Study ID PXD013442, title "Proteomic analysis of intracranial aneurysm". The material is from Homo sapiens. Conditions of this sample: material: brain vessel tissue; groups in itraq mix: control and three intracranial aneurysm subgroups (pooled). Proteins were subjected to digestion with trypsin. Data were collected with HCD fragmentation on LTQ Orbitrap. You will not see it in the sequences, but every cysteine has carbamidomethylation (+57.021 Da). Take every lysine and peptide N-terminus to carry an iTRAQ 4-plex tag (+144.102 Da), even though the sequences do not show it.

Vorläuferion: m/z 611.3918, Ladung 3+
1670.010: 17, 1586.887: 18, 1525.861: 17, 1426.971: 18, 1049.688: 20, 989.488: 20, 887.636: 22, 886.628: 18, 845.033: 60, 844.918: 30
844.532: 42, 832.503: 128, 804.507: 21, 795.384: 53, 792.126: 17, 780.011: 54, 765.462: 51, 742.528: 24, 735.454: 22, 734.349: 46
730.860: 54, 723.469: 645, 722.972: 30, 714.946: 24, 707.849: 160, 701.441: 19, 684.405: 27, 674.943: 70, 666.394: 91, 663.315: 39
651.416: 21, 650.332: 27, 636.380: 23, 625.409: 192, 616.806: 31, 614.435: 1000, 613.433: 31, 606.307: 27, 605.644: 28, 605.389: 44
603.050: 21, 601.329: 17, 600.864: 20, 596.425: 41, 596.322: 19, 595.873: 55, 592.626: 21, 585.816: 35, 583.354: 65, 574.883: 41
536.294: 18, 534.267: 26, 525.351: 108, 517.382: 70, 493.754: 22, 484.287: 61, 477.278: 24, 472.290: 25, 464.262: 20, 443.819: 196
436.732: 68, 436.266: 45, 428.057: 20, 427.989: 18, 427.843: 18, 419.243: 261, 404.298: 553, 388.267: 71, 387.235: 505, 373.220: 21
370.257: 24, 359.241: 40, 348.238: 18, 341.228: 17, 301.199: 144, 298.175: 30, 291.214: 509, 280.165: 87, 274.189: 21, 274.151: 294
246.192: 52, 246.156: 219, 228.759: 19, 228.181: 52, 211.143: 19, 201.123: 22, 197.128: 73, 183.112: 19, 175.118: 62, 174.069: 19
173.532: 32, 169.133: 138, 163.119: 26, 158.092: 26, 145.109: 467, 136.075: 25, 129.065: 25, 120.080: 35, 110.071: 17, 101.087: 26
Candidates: {"EIPVTVYKPIIK": "confident, 99%"}
Calculated mass: 1831.1548 Da
Precursor mass error: -0.7 ppm
Share of listed intensity explained: 73%
Cleavages seen: 11 of 11
Observed mass: 1831.154 Da
Stretches of unproven order: none
Ion assignments:
291.214  y(1)
404.298  y(2)
517.382  y(3)
614.435  y(4)
886.628  y(5)
443.819  y(5)(2+)
1049.688  y(6)
525.351  y(6)(2+)
574.883  y(7)(2+)
625.409  y(8)(2+)
674.943  y(9)(2+)
723.469  y(10)(2+)
780.011  y(11)(2+)
274.151  b(1)
387.235  b(2)
484.287  b(3)
583.354  b(4)
684.405  b(5)
274.189  y(1)-NH3
596.425  y(4)-H2O
666.394  b(5)-H2O
765.462  b(6)-H2O
600.864  b(8)-H2O(2+)
246.156  a(1)
359.241  a(2)
605.389  parent-H2O(3+)
169.133  internal PV-CO
183.112  internal VT-H2O
197.128  internal PV
201.123  internal VT
211.143  internal IP
280.165  internal PVT-H2O
298.175  internal PVT
370.257  internal KP
436.266  internal YK
636.380  internal TVYK
832.503  internal PVTVYK
136.075  Y immonium
145.109  cleaved tag